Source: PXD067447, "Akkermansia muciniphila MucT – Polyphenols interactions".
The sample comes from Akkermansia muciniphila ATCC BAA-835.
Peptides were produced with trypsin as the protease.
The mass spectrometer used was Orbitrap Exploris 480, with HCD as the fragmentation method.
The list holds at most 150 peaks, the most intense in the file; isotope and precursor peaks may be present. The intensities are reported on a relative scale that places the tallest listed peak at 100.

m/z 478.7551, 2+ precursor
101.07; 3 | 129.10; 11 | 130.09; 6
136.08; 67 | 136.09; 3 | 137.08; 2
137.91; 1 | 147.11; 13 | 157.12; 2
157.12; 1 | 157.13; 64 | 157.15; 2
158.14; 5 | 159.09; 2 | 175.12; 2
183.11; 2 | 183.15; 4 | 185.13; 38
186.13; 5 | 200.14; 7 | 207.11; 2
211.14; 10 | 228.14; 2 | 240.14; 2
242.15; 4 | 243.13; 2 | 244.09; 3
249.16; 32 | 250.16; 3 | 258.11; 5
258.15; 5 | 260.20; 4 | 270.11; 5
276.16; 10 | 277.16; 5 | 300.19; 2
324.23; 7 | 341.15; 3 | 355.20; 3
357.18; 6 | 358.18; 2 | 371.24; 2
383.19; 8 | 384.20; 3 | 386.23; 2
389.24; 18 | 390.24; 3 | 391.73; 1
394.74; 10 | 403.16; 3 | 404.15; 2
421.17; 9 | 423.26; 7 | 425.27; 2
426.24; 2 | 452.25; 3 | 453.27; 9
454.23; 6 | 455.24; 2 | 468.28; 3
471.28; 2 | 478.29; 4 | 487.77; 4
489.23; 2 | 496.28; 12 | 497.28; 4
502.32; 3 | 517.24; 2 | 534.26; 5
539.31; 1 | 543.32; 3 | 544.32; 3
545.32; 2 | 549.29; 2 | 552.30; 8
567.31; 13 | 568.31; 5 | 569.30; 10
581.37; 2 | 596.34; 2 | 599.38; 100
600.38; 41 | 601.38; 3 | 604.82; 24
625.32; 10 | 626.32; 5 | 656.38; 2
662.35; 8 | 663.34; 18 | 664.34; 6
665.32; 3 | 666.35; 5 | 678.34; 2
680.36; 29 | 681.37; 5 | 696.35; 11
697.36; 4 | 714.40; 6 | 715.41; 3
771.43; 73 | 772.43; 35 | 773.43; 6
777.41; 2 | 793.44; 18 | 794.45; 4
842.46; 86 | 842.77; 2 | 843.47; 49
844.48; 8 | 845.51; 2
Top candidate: YLQEYIK, probability 90%
Precursor error: -6.1 ppm
Backbone bonds with an ion: 6 of 6
Protein: AMP nucleosidase (Amuc_1504, B2UL52)
Protein positions: 29-35
Taxon: Akkermansia muciniphila
Neutral mass: 955.496 Da
Stretches of unproven order: none
Peak assignments: 147.11 is y1+; 260.20 is y2+; 423.26 is y3+; 552.30 is y4+; 680.36 is y5+; 793.44 is y6+; 277.16 is b2+; 534.26 is b4+; 129.10 is y1-H2O+; 130.09 is y1-NH3+; 662.35 is y5-H2O+; 663.34 is y5-NH3+; 517.24 is b4-NH3+; 249.16 is a2+; 403.16 is QEY-H2O internal; 421.17 is QEY internal; 101.07 is Imm-Q; 136.08 is Imm-Y; 137.08 is Imm-Y M+1; 250.16 is a2+ M+1; 664.34 is y5-NH3+ M+1; 681.37 is y5+ M+1; 794.45 is y6+ M+1
Probably mixed in: IAGDPLLEK, charge 2, m/z 478.28; its peaks: 185.13 is b2+; 242.15 is b3+; 276.16 is y2+; 357.18 is b4+; 389.24 is y3+; 454.23 is b5+; 502.32 is y4+; 567.31 is b6+; 599.38 is y5+; 714.40 is y6+; 771.43 is y7+; 842.46 is y8+